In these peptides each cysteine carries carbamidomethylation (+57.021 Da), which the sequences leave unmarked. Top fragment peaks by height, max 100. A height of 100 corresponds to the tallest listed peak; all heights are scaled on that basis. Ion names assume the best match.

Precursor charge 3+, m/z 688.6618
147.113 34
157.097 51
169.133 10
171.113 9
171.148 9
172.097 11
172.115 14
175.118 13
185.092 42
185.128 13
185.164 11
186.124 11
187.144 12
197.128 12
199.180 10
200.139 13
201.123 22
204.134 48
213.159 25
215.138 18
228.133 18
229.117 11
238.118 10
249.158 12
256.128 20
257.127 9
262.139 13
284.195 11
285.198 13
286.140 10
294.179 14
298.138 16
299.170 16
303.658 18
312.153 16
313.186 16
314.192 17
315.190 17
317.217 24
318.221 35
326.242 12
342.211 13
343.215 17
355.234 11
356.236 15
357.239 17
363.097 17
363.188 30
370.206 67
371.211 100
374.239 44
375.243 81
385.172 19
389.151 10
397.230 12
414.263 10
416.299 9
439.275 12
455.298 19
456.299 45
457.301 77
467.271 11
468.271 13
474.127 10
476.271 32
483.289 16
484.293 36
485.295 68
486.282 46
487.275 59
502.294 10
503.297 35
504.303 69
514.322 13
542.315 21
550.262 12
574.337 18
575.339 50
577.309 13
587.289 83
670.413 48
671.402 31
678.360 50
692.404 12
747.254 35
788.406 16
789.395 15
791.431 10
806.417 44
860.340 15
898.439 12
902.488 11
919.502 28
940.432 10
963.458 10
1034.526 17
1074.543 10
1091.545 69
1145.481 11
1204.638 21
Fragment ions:
147.113 → y1
577.309 → y4
678.360 → y5
806.417 → y6
919.502 → y7
1034.526 → y8
1091.545 → y9
1204.638 → y10
940.432 → y16++
185.092 → b2
256.128 → b3
385.172 → b4
747.254 → b7
860.340 → b8
1145.481 → b11
788.406 → y6-H2O
789.395 → y6-NH3
902.488 → y7-NH3
1074.543 → y9-NH3
238.118 → b3-H2O
157.097 → a2
228.133 → a3
284.195 → int. LLG
286.140 → int. LGD
298.138 → int. PAE
363.097 → int. SCD
389.151 → int. CDL
Call: SPAESCDLLGDIQTCIR[Deamidated]K (0.90)
Mods: citrullination on R17 | Elemental formula: C84H142N24O32S2 | Theoretical neutral mass: 2062.9663 Da | Share of listed intensity explained: 26% | Bond coverage: 12 of 17 | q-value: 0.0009 | Source protein: Myb-binding protein 1A (MYBBP1A, Q9BQG0) | Protein positions: 609-626 | Organism: Homo sapiens | Order taken from the database: S1-P2, S5-D7, C15-R17

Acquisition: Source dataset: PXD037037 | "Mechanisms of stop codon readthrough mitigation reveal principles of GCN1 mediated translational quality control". The study covers Caenorhabditis elegans and Homo sapiens. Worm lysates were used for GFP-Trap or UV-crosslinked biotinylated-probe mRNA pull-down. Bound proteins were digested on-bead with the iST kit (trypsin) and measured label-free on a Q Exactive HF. The peptides result from digestion with trypsin. Precursors were fragmented using HCD; instrument: Q Exactive HF.